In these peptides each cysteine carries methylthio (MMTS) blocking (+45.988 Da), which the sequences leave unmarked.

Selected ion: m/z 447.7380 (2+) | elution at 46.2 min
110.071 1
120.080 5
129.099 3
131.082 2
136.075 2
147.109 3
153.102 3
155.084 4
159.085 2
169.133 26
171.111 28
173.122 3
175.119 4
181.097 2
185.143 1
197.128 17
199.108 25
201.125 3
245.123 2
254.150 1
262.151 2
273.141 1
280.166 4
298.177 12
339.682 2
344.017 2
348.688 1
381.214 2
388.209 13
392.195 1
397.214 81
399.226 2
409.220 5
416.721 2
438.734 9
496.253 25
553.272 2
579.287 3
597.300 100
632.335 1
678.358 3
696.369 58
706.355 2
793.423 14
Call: TPVTSFSR
Confidence in the match: confident, 99%
Modifications: none; Theoretical neutral mass: 893.4607 Da; Error: +0.9 ppm; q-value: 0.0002; Protein: Venom allergen/ancylostoma secreted protein-like 6 (G4XWX3); Protein positions: 23-30; Taxon: Heligmosomoides polygyrus
Assigned peaks: 175.119: y1 +R, 262.151: y2 +S, 409.220: y3 +F, 496.253: y4 +S, 597.300: y5 +T, 696.369: y6 +V, 348.688: y6 2+, 793.423: y7 +P, 397.214: y7 2+, 199.108: b2 +TP, 298.177: b3 +V, 399.226: b4 +T, 245.123: y2-NH3, 392.195: y3-NH3, 579.287: y5-H2O, 678.358: y6-H2O, 339.682: y6-H2O 2+, 388.209: y7-H2O 2+, 181.097: b2-H2O, 280.166: b3-H2O, 381.214: b4-H2O, 171.111: a2, 438.734: precursor-H2O 2+, 169.133: internal-PV-CO, 197.128: internal-PV, 201.125: internal-VT, 120.080: F immonium

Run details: The sample originates from Heligmosomoides polygyrus bakeri. The sample: material: excretory-secretory products; time: L4 stage (6 days post infection). Digestion protease: trypsin. Data were collected on LTQ Orbitrap Elite.